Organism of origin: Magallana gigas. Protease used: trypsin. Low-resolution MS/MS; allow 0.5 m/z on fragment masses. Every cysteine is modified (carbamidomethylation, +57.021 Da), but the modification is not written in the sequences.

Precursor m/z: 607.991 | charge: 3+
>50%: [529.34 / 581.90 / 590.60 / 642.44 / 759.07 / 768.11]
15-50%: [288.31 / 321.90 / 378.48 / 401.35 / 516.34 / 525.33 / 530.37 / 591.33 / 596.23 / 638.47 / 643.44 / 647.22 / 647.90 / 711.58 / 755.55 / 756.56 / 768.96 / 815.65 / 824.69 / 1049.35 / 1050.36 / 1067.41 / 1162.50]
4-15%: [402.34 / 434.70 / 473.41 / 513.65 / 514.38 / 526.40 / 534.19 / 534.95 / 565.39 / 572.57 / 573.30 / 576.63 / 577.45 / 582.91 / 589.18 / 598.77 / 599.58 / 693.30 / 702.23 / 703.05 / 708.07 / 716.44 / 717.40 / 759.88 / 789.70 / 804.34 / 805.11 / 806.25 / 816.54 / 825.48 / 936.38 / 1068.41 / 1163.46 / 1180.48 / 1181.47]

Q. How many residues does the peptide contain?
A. 15 residues in total.

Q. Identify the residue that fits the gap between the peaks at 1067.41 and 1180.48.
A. Between the peaks lies a gap of 113.07, matching leucine or isoleucine (L/I), for which the residue mass is 113.08.

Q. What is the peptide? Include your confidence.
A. EDDYKDSTLILQLLR - 99%

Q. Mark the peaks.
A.
* 288.31 = y2
* 321.90 = y5++
* 378.48 = y6++
* 401.35 = y3
* 402.34 = y3 13C
* 525.33 = b9-H2O++
* 529.34 = y4
* 530.37 = y4 13C
* 534.19 = b9++
* 581.90 = b10-H2O++
* 590.60 = b10++
* 638.47 = b11-H2O++
* 642.44 = y5
* 643.44 = y5 13C
* 647.22 = b11++
* 711.58 = b12++
* 755.55 = y6
* 756.56 = y6 13C
* 759.07 = b13-H2O++
* 768.11 = b13++
* 789.70 = y13++
* 815.65 = b14-H2O++
* 824.69 = b14++
* 936.38 = b8-H2O
* 1067.41 = b9
* 1068.41 = b9 13C
* 1180.48 = b10
* 1181.47 = b10 13C

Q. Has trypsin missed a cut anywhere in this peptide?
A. Yes, 1; the enzyme did not cut after K5.